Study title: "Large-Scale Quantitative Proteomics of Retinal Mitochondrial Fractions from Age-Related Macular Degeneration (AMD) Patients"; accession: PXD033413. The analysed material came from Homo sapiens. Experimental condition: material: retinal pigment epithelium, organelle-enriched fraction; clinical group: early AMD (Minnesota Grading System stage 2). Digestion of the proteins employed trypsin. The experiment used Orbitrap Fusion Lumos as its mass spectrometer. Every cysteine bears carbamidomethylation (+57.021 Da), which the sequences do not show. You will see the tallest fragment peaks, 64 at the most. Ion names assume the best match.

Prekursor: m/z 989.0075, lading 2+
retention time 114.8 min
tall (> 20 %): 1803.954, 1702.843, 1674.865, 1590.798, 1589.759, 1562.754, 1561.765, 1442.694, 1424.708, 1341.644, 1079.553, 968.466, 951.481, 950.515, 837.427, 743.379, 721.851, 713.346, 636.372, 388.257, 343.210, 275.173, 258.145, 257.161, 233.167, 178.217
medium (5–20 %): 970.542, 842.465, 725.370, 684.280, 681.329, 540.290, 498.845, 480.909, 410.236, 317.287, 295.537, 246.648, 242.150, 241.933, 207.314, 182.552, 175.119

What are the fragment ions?
y2 +QK = 275.173, y3 +I = 388.257, y5 +TF = 636.372, b3 +VSR = 343.210, b7 = 837.427, b8 +I = 950.515, b9 +E = 1079.553, b9++ = 540.290, b11 +FD = 1341.644, b12 +T = 1442.694, b12++ = 721.851, b13 +F = 1589.759, b14 +I = 1702.843, y2-H2O = 257.161, y2-NH3 = 258.145, b12-H2O = 1424.708, b12-NH3++ = 713.346, a13 = 1561.765, a14 = 1674.865, int. IQ = 242.150

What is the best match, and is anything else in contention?
VSRPYSFIEFDTFIQK (confidence 99%)

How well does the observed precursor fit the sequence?
Against the calculated m/z of 989.0095, the error is -2.0 ppm.